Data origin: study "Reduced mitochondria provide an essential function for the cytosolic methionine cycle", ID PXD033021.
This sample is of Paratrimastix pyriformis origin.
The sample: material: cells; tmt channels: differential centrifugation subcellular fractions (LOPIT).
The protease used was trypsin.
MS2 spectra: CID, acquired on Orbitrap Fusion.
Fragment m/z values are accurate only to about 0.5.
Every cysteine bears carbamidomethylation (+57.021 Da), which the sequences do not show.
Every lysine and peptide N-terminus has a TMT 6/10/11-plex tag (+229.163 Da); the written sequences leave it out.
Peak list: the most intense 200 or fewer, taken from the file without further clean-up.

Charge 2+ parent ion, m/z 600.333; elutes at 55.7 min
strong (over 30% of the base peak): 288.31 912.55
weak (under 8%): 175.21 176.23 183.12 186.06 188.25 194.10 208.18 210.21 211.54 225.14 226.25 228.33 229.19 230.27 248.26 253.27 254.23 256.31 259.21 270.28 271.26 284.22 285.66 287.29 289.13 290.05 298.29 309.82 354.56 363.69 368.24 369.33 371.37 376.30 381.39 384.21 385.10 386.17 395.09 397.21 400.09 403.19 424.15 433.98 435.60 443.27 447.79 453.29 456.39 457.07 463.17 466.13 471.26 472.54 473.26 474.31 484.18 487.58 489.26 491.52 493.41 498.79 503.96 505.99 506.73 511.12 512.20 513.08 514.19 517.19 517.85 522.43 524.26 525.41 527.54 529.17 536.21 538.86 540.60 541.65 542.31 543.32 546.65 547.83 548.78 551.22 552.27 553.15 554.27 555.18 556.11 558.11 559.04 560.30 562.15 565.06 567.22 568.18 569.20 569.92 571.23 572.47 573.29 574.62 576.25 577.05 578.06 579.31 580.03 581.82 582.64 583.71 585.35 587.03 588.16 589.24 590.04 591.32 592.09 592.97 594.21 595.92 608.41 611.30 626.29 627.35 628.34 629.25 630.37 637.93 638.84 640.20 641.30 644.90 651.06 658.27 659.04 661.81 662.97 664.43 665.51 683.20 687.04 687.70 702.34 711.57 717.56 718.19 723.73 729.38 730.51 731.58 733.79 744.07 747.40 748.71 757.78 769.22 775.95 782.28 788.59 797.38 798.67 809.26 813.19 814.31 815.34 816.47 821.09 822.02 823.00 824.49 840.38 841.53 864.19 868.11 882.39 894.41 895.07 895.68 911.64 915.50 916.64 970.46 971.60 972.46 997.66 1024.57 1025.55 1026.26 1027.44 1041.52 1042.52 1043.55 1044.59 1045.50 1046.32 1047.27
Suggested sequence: GPSASPADLR (confident)
Elemental formula: C48[13C]4H87N14[15N]O17
Theoretical neutral mass: 1198.6509 Da
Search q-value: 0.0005
From protein: 3'-5' exonuclease domain-containing protein (PAPYR_2681, A0ABQ8UNW7)
Taxon: Paratrimastix pyriformis
Precursor neutral mass: 1198.651 Da
Peak labels: b8 912.55, y2 288.31, b5 629.25, precursor-H2O(2+) 591.32, y2-NH3 271.26, b4 542.31, b9 1025.55, b5 isotope 630.37, b4 isotope 543.32